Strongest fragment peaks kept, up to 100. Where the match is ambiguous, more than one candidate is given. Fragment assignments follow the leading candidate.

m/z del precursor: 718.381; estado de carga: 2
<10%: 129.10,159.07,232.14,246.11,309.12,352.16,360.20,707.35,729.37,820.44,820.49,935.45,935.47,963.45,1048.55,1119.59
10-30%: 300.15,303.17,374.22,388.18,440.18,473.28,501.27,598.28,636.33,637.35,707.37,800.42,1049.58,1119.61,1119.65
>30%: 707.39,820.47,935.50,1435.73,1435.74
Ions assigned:
ion	m/z
y2 +GR	232.14
y3 +A	303.17
y4 +A	374.22
y5 +V	473.28
y7 +AY	707.39
y8 +L	820.47
y9 +D	935.50
y11 +AL	1119.61
b2 +TG	159.07
b3 +S	246.11
b5 +AA	388.18
b6 +L	501.27
b8 +DL	729.37
b9 +A	800.42
b7-18	598.28
Proposed peptides:
- TGSAALDLAYVAAGR [0.99]
Modifications: none | Elemental formula: C62H102N18O21 | Calculated mass: 1434.7467 Da | Cleavages seen: 12 of 14 | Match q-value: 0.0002 | From protein: Nus factor SuhB (suhB, P0ADG6) | Protein positions: 185-199 | Residues whose order the peaks leave open: T1-G2, G14-R15

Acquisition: Protease used: trypsin. The spectra were recorded on TripleTOF 5600.